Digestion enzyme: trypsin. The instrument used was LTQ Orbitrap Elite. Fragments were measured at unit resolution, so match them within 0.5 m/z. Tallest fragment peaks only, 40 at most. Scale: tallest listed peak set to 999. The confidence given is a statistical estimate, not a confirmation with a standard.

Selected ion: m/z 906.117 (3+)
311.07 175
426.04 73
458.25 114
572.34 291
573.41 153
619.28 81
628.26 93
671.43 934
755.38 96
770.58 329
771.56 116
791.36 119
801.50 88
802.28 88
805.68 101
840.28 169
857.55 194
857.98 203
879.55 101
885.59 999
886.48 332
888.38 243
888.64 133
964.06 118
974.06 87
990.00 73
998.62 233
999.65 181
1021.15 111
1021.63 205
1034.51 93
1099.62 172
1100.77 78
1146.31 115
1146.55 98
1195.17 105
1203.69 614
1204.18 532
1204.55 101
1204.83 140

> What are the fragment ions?
y4 = 458.25; y5 +N = 572.34; y6 +V = 671.43; y7 +V = 770.58; y8 +D = 885.59; y9 +L = 998.62; y10 +T = 1099.62; y15(2+) = 857.55; y18(2+) +DIV = 1021.15; y20(2+) +SY = 1146.31; y21(2+) +D = 1203.69; b2 +YM[Oxidation] = 311.07; b3 +D = 426.04; b6 +SYD = 791.36; b16(2+) = 974.06; y7 M+1 = 771.56; y8 M+1 = 886.48; y9 M+1 = 999.65; y10 M+1 = 1100.77

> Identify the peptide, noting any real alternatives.
- YM[Oxidation]DSYDIVLEKDETLDVVNGLLR (very strong)

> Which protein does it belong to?
7-methylguanosine phosphate-specific 5'-nucleotidase (Nt5c3b, Q3UFY7), residues 264 to 286.

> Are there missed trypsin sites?
1; cleavage was missed after K11.